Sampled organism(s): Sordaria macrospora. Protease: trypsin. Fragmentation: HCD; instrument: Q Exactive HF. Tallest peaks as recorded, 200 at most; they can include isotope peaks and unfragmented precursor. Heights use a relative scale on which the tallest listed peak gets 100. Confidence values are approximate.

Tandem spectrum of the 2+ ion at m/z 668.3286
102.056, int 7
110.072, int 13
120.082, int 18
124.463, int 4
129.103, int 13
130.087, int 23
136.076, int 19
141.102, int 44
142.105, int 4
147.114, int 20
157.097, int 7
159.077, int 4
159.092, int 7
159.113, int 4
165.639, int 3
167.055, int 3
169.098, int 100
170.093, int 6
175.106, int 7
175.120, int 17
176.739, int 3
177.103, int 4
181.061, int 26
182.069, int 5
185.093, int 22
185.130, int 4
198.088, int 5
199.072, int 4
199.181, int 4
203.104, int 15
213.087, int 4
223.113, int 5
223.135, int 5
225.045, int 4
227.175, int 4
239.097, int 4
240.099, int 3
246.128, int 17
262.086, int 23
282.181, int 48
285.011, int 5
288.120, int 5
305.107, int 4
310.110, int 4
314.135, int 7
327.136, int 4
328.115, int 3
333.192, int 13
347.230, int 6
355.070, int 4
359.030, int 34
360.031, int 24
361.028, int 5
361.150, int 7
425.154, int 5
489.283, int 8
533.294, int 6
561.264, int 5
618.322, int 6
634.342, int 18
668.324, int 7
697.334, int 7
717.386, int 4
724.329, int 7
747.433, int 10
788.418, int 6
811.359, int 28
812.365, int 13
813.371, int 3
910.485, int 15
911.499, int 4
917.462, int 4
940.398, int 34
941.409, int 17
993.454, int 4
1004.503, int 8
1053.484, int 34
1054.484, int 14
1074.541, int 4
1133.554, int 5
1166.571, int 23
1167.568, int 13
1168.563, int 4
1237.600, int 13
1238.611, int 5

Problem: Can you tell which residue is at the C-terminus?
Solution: Lysine, K.

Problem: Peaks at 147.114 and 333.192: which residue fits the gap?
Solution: The spacing comes out at 186.078. That corresponds to tryptophan (W), residue mass 186.079.

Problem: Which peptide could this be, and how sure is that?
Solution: TTESEAVEGVWK - 99%

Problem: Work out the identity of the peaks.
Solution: 147.114 -> y1, 333.192 -> y2, 489.283 -> y4, 618.322 -> y5, 717.386 -> y6, 788.418 -> y7, 917.462 -> y8, 1004.503 -> y9, 1133.554 -> y10, 203.104 -> b2, 129.103 -> y1-H2O, 130.087 -> y1-NH3, 185.093 -> b2-H2O, 314.135 -> b3-H2O, 175.106 -> a2, 668.324 -> p^2, 102.056 -> immonium E, 159.092 -> immonium W

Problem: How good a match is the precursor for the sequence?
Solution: Using the theoretical m/z of 668.3250, one obtains an error of +5.4 ppm.